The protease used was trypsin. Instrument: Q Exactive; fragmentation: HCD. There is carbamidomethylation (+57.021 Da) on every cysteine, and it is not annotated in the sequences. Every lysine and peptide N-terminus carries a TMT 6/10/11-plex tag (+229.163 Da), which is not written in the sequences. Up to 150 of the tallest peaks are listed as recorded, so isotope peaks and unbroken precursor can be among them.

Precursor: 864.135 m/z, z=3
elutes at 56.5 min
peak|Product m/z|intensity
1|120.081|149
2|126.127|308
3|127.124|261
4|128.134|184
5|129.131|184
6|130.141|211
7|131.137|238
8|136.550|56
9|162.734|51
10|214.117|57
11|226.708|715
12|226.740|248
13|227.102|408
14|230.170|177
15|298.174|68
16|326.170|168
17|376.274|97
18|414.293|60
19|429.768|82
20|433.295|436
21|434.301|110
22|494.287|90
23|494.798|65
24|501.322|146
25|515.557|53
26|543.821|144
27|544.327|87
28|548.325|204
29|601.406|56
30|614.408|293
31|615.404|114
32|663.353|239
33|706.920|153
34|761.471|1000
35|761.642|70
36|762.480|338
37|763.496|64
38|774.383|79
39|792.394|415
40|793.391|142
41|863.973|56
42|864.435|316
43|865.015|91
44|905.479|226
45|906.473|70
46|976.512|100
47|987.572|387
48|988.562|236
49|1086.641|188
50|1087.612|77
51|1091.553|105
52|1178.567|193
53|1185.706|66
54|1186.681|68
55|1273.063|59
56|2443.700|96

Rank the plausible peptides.
AISLFPEVVNLSDAIEDDGK (very strong)

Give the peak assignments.
376.274 y1; 433.295 y2; 548.325 y3; 663.353 y4; 792.394 y5; 905.479 y6; 976.512 y7; 1091.553 y8; 1178.567 y9; 414.293 b2; 501.322 b3; 614.408 b4; 761.471 b5; 987.572 b7; 1086.641 b8; 1185.706 b9; 774.383 y5-H2O; 214.117 int(VN); 227.102 int(PE); 326.170 int(PEV); 120.081 immonium F; 230.170 tag ion; 126.127 reporter ion; 127.124 reporter ion; 128.134 reporter ion; 129.131 reporter ion; 130.141 reporter ion; 131.137 reporter ion; 434.301 y2 13C; 615.404 b4 13C; 762.480 b5 13C; 763.496 b5 13C2; 793.391 y5 13C; 906.473 y6 13C; 988.562 b7 13C